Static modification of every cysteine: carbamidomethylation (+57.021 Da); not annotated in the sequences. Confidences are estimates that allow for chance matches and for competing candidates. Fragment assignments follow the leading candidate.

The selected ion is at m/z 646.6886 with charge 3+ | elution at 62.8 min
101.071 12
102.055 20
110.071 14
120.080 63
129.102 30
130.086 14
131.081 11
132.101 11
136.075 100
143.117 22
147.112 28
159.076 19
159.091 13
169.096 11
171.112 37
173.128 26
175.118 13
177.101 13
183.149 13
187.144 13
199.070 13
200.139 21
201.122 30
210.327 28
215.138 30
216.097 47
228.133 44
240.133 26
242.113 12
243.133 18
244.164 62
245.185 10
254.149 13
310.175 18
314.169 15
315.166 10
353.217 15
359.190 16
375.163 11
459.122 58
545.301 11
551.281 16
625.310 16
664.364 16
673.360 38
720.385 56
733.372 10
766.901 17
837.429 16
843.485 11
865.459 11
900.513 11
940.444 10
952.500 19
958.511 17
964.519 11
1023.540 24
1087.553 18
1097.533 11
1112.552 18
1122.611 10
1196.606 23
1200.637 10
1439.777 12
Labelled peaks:
102.055	immonium E
129.102	y1-18
130.086	y1-17
131.081	a2
147.112	y1
159.076	b2
244.164	y2
254.149	b3-18
720.385	y14^2
843.485	y8
958.511	y9
1087.553	y10
1200.637	y11
1439.777	y14
Interpretation: ASLNLPAAIEDLSGDKVPK
Posterior probability: 0.90
Chemical formula: C85H144N22O29
Error: -1.5 ppm
Backbone bonds with an ion: 8 of 18
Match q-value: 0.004
Observed mass: 1937.044 Da
Peptide ends: one end was not made by the enzyme

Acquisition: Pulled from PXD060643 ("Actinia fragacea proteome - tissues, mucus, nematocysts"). The origin of the sample is Actinia fragacea. Sample details: extract: SDT buffer protein extract, trypsin digest. Digested with trypsin. The instrument in this experiment was Q Exactive HF.